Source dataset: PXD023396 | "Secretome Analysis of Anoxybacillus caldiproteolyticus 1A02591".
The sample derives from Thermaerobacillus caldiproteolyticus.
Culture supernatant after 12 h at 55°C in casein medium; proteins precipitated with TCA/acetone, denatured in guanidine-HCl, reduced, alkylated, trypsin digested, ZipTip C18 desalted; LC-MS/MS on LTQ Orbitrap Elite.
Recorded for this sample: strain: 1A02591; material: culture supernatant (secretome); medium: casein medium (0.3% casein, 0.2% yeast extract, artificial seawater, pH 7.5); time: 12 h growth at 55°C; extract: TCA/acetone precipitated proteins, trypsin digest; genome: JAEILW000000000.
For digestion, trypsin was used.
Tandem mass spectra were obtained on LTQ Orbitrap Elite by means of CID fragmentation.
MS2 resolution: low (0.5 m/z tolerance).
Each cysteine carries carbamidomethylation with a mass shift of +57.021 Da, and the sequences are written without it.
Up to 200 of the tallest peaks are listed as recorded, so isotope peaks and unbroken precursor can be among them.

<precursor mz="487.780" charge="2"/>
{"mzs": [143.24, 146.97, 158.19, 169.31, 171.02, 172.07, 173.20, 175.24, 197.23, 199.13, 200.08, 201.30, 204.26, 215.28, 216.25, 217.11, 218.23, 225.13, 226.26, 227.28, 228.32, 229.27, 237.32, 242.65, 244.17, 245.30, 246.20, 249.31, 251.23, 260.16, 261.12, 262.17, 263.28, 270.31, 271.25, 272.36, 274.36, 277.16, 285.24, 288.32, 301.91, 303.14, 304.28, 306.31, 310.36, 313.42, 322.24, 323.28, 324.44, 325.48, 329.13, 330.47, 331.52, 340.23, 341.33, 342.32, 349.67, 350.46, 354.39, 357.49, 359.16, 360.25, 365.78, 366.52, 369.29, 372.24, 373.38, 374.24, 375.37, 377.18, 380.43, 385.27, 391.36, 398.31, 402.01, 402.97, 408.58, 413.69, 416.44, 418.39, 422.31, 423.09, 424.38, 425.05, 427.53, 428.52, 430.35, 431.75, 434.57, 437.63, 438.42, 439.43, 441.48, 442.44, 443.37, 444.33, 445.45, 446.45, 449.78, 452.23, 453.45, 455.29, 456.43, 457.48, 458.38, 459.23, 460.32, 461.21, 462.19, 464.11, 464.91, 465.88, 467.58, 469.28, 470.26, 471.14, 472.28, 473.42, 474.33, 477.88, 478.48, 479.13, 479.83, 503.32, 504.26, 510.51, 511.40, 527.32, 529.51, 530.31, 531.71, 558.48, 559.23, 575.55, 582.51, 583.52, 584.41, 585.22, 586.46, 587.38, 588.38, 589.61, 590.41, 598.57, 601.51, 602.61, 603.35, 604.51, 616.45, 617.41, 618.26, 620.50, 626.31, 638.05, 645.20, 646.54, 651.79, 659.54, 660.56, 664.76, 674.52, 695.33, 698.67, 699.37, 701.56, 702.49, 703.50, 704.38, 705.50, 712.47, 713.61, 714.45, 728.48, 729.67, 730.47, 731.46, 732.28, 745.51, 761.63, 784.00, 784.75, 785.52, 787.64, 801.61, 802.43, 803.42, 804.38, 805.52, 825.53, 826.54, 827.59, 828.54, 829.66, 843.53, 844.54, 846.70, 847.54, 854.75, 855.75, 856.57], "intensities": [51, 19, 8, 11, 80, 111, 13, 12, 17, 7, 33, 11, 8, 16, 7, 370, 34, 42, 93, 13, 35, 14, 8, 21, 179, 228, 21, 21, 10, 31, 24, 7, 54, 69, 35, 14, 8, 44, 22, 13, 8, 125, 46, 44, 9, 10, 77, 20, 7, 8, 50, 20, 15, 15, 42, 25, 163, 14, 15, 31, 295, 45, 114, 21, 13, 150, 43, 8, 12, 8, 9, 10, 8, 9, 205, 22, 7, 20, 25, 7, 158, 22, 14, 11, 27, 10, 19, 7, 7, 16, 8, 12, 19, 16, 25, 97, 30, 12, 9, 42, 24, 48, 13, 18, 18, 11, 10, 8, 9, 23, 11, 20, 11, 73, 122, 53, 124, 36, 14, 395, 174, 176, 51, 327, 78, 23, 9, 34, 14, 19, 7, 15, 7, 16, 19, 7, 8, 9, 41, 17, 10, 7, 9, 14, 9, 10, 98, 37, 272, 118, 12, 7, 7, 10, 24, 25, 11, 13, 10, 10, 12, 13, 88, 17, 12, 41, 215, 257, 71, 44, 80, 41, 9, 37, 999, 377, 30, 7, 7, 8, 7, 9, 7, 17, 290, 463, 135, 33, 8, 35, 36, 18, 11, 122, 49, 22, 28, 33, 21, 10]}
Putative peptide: MLNLMKPK
Chance of being right: 99%
Mods: none | Elemental formula: C43H79N11O10S2 | Bonds covered: 6 of 7 | Protein: Ribonuclease J (rnj, A0A7V9Z9K5) | Taxon: Thermaerobacillus caldiproteolyticus | Specificity: one end was not made by the enzyme | Stretches of unproven order: P7-K8
Fragment annotation:
ion	m/z
a2	217.11
y2-H2O	226.26
y2	244.17
b2	245.30
b3	359.16
b3 isotope	360.25
y6²⁺	365.78
y3	372.24
y3 isotope	373.38
y7²⁺	422.31
a4	444.33
b4-NH3	455.29
b4-NH3 isotope	456.43
b4	472.28
b4 isotope	473.42
precursor-H2O²⁺	479.13
y4	503.32
y4 isotope	504.26
b5	603.35
b5 isotope	604.51
y5	616.45
y5 isotope	617.41
y6	730.47
y7-NH3	826.54
y7	843.53
y7 isotope	844.54